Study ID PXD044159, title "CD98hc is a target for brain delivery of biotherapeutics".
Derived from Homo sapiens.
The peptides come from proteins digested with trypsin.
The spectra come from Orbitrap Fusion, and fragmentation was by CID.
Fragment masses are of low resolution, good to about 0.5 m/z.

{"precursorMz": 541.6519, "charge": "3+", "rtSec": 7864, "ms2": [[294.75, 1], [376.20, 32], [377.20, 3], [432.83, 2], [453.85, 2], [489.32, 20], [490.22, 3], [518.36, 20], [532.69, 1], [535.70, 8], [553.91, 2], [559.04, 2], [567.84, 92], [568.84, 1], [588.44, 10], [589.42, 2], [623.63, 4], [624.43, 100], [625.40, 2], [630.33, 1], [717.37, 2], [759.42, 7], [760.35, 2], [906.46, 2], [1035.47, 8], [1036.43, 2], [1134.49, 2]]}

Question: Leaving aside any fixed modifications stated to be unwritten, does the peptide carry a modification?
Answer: Yes - a TMT 6/10/11-plex tag on the N-terminus and a TMT 6/10/11-plex tag on K10.

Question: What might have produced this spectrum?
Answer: [TMT6plex]-LSEAEFEVLK[TMT6plex]
Estimated confidence: secure, 99%

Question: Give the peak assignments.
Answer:
624.43 → b9^2
567.84 → b8^2
376.20 → y1
518.36 → b7^2
489.32 → y2
588.44 → y3
535.70 → precursor-H2O^3
1035.47 → b7
759.42 → b5
377.20 → y1 M+1
490.22 → y2 M+1
1036.43 → b7 M+1
453.85 → b6^2
906.46 → b6
589.42 → y3 M+1
760.35 → b5 M+1
1134.49 → b8
630.33 → b4

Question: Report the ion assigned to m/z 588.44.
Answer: For m/z 588.44, the assignment is y3: the last 3 residues (VLK), charge 1+.

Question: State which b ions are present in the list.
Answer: b4, b5, b6, b7, b8 and b9.

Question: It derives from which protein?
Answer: von Willebrand factor (VWF, P04275), residues 1288 to 1297.